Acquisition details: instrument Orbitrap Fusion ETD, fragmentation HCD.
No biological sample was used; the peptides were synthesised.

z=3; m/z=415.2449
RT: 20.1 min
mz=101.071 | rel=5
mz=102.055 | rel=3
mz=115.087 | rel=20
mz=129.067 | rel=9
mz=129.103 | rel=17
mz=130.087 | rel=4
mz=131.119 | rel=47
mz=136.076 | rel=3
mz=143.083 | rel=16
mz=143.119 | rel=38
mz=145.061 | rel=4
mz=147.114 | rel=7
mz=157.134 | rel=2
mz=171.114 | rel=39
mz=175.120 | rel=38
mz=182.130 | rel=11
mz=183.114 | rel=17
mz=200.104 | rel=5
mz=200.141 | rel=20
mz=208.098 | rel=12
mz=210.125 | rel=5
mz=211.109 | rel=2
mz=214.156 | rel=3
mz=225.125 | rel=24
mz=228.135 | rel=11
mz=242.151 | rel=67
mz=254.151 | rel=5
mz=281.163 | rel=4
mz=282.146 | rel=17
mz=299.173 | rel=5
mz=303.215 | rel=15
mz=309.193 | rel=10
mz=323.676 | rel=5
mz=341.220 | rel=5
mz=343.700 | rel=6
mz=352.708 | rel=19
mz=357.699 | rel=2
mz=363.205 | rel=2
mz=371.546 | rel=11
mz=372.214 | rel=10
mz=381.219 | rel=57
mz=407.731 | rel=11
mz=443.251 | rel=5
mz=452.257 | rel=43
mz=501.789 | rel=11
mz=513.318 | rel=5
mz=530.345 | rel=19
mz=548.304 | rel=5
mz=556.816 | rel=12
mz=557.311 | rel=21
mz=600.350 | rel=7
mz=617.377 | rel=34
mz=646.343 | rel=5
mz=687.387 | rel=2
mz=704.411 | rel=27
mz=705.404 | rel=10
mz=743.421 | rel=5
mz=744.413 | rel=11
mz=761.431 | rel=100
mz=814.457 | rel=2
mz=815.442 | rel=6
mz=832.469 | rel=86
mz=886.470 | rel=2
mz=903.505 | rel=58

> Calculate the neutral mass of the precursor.
Applying (m/z − 1.00728) × 3 yields 1242.713 Da.

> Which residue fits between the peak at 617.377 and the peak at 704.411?
The step is 87.034; serine (S) has residue mass 87.032 and matches it.

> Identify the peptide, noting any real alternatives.
- IQVAAGSSNLKR (99%)

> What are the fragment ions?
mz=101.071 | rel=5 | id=imm(Q)
mz=102.055 | rel=3 | id=n/a
mz=115.087 | rel=20 | id=internal-AA-CO
mz=129.067 | rel=9 | id=internal-AG
mz=129.103 | rel=17 | id=n/a
mz=130.087 | rel=4 | id=n/a
mz=131.119 | rel=47 | id=n/a
mz=136.076 | rel=3 | id=n/a
mz=143.083 | rel=16 | id=internal-AA
mz=143.119 | rel=38 | id=internal-VA-CO
mz=145.061 | rel=4 | id=internal-GS
mz=147.114 | rel=7 | id=n/a
mz=157.134 | rel=2 | id=n/a
mz=171.114 | rel=39 | id=internal-VA
mz=175.120 | rel=38 | id=y1
mz=182.130 | rel=11 | id=n/a
mz=183.114 | rel=17 | id=n/a
mz=200.104 | rel=5 | id=internal-AAG
mz=200.141 | rel=20 | id=y3-NH3++
mz=208.098 | rel=12 | id=n/a
mz=210.125 | rel=5 | id=n/a
mz=211.109 | rel=2 | id=n/a
mz=214.156 | rel=3 | id=a2
mz=225.125 | rel=24 | id=b2-NH3
mz=228.135 | rel=11 | id=internal-QV
mz=242.151 | rel=67 | id=b2
mz=254.151 | rel=5 | id=n/a
mz=281.163 | rel=4 | id=n/a
mz=282.146 | rel=17 | id=n/a
mz=299.173 | rel=5 | id=internal-QVA
mz=303.215 | rel=15 | id=y2
mz=309.193 | rel=10 | id=y5++
mz=323.676 | rel=5 | id=n/a
mz=341.220 | rel=5 | id=b3
mz=343.700 | rel=6 | id=y6-H2O++
mz=352.708 | rel=19 | id=y6++
mz=357.699 | rel=2 | id=n/a
mz=363.205 | rel=2 | id=n/a
mz=371.546 | rel=11 | id=n/a
mz=372.214 | rel=10 | id=y7-H2O++
mz=381.219 | rel=57 | id=y7++
mz=407.731 | rel=11 | id=y8-H2O++
mz=443.251 | rel=5 | id=y9-H2O++
mz=452.257 | rel=43 | id=y9++
mz=501.789 | rel=11 | id=y10++
mz=513.318 | rel=5 | id=y4-NH3
mz=530.345 | rel=19 | id=y4
mz=548.304 | rel=5 | id=n/a
mz=556.816 | rel=12 | id=y11-H2O++
mz=557.311 | rel=21 | id=y11-NH3++
mz=600.350 | rel=7 | id=y5-NH3
mz=617.377 | rel=34 | id=y5
mz=646.343 | rel=5 | id=n/a
mz=687.387 | rel=2 | id=y6-NH3
mz=704.411 | rel=27 | id=y6
mz=705.404 | rel=10 | id=y6 iso1
mz=743.421 | rel=5 | id=y7-H2O
mz=744.413 | rel=11 | id=n/a
mz=761.431 | rel=100 | id=y7
mz=814.457 | rel=2 | id=y8-H2O
mz=815.442 | rel=6 | id=y8-NH3
mz=832.469 | rel=86 | id=y8
mz=886.470 | rel=2 | id=n/a
mz=903.505 | rel=58 | id=y9